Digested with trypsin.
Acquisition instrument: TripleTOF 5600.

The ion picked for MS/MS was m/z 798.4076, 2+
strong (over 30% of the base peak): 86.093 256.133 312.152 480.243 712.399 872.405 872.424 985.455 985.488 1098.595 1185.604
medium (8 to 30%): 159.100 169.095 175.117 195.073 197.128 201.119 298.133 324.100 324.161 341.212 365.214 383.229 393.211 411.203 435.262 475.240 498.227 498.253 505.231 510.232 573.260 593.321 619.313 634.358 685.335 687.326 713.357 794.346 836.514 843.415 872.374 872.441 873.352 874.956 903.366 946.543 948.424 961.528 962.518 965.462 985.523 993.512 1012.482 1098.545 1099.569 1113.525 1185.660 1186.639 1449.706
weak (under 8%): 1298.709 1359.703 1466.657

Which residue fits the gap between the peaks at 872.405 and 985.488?
Here the gap is 113.083, a match for leucine or isoleucine (L/I) with its residue mass of 113.084.

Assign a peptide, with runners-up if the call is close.
(pyro)-QLSVSLLC(cam)YNFLR
P(correct): 99%

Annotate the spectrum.
175.12 y1+ | 197.13 a2+ | 312.15 b3+ | 393.21 b4-H2O+ | 480.24 b5-H2O+ | 498.25 b5+ | 593.32 b6-H2O+ | 872.41 y6+ | 985.49 y7+ | 1185.60 y9+

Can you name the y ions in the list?
y1, y6, y7 and y9.